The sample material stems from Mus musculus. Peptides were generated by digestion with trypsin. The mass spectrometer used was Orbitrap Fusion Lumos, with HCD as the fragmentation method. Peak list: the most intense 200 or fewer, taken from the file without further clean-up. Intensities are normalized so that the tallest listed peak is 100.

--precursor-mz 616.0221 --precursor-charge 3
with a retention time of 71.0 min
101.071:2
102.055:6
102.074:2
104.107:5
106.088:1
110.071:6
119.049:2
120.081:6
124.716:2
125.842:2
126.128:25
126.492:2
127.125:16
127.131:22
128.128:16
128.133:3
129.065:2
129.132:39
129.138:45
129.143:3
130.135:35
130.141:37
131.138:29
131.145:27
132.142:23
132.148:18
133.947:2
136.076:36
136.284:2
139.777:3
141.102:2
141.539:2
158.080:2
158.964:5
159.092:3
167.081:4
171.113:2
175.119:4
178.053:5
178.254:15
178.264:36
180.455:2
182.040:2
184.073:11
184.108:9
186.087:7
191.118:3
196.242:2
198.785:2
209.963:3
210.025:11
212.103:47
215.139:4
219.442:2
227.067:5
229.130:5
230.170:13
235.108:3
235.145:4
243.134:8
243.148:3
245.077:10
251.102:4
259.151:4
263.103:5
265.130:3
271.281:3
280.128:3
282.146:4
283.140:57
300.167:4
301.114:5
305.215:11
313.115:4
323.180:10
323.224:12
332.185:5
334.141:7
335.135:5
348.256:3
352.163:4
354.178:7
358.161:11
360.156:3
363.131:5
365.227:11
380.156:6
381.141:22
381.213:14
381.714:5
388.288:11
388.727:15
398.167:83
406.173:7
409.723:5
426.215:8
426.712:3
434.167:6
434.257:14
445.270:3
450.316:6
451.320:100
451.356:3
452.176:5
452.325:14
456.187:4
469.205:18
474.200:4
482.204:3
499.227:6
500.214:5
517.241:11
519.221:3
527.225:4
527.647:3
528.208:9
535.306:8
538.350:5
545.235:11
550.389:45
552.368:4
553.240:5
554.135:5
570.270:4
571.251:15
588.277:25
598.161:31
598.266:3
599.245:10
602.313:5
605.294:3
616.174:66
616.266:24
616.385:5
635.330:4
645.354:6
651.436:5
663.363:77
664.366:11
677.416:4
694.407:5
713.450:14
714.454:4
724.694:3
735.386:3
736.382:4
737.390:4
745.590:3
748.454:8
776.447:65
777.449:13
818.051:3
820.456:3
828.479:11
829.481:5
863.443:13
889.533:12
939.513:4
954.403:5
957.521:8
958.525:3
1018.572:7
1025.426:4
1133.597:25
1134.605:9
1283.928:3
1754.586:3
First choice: (tmtpro)-ETQLLEDYVK(tmtpro)
Estimated confidence: near certain, 99%
Modifications: a TMTpro tag on the N-terminus and a TMTpro tag on K10
Elemental formula: C71[13C]14H138N14[15N]4O26
Calculated mass: 1845.0381 Da
Precursor error: +3.5 ppm
Matched intensity: 46%
Bond coverage: 9 of 9
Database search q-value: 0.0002
From protein: Endoplasmic reticulum mannosyl-oligosaccharide 1,2-alpha-mannosidase (Man1b1, A2AJ15)
Position in protein: 439-448
Taxon: Mus musculus
Stretches of unproven order: none
Annotated peaks: immonium Q at 101.07, immonium E at 102.06, reporter at 126.13, reporter at 127.13, reporter at 127.13, reporter at 128.13, reporter at 128.13, reporter at 129.13, reporter at 129.14, reporter at 129.14, reporter at 130.14, reporter at 130.14, reporter at 131.14, reporter at 131.15, reporter at 132.14, reporter at 132.15, immonium Y at 136.08, intact tag at 305.22, internal-LED at 358.16, b1 at 434.26, y1 at 451.32, y1 isotope at 452.33, b2 at 535.31, y2 at 550.39, b3-H2O at 645.35, b3 at 663.36, b3 isotope at 664.37, y3 at 713.45, y3 isotope at 714.45, a4 at 748.45, b4 at 776.45, b4 isotope at 777.45, y4 at 828.48, y4 isotope at 829.48, b5 at 889.53, y5-H2O at 939.51, y5 at 957.52, y5 isotope at 958.53, b6 at 1018.57, b7 at 1133.60, b7 isotope at 1134.61